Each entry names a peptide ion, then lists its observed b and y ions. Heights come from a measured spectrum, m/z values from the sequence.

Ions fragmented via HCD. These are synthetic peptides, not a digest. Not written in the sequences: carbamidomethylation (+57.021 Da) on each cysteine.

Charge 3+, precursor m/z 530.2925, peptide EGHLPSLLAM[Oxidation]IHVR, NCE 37
324.130|100 b3
411.246|53 y3
437.214|45 b4
742.403|44 y6
175.119|44 y1
734.383|41 b7
524.330|40 y4
855.487|25 y7
371.705|17 y6^2
621.299|15 b6
1055.603|15 y9
671.366|14 y5
274.187|13 y2
847.467|11 b8
576.832|10 y10^2
206.127|10 y3^2

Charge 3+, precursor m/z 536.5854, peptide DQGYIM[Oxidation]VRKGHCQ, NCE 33
682.832|100 y11^2
651.325|43 b11^2
244.093|38 b2
572.789|37 y9^2
516.247|19 y8^2
307.107|17 y2
654.321|16 y10^2
147.076|10 y1
301.114|10 b3
442.730|4 y7^2
501.187|4 y4
444.166|3 y3
629.282|3 y5
785.384|3 y6
884.452|2 y7
1031.487|2 y8
393.195|1 y6^2
464.178|1 b4
731.340|1 b12^2
1144.571|1 y9

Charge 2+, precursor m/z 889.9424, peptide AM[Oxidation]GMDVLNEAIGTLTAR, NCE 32
1045.564|100 y10
1158.648|100 y11
618.357|92 y6
802.478|53 y8
276.101|50 b3
931.521|40 y9
1372.743|38 y13
731.441|36 y7
1560.805|30 y15
219.080|28 b2
1257.716|27 y12
175.119|24 y1
522.169|22 b5
347.204|17 y3
621.237|14 b6
460.288|14 y4
561.336|10 y5
246.156|9 y2
734.321|7 b7
407.142|6 b4
1503.784|6 y14
977.407|3 b9
1048.444|3 b10
848.364|2 b8
1161.528|2 b11